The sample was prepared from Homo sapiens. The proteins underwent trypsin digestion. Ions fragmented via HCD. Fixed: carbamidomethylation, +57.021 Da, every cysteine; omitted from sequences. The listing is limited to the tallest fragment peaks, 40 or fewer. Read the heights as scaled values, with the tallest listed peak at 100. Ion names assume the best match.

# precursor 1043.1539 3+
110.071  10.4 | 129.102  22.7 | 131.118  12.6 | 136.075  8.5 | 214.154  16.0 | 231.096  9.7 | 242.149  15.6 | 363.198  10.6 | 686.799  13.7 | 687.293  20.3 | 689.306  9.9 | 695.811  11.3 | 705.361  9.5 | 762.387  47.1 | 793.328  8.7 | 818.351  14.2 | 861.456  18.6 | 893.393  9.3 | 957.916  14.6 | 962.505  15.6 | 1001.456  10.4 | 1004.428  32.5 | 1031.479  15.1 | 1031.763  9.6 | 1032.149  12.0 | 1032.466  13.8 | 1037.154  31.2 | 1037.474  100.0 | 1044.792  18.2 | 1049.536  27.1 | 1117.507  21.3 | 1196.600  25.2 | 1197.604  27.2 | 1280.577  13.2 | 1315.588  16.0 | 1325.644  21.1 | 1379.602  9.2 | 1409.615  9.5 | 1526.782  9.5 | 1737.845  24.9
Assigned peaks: 363.198 y3 +STR, 705.361 y6 +GWV, 762.387 y7 +G, 861.456 y8 +V, 962.505 y9 +T, 1049.536 y10 +S, 1196.600 y11 +F, 1325.644 y12 +E, 1737.845 y16, 1379.602 y25++, 242.149 b2 +QL, 695.811 b12++, 686.799 b12-H2O++, 687.293 b12-NH3++, 793.328 b14-NH3++, 893.393 b16-NH3++, 957.916 b17-NH3++, 214.154 a2, 1037.154 p-H2O+++, 1037.474 p-NH3+++, 110.071 immonium H, 136.075 immonium Y, 1197.604 y11 M+1
Proposed peptide: QLKESGYCTGHEPDSLEFSTVGGWVSTR
Confidence in the match: 90%
Also possible: none close
Formula: C135H203N37O47S
Calculated monoisotopic mass: 3126.4353 Da
Precursor mass error: +1.5 ppm
Source protein: Alkyldihydroxyacetonephosphate synthase, peroxisomal (AGPS, O00116)
Location: 290-317
Residues whose order the peaks leave open: Q1-L2, E4-E12, P13-L16, G23-V25, S26-R28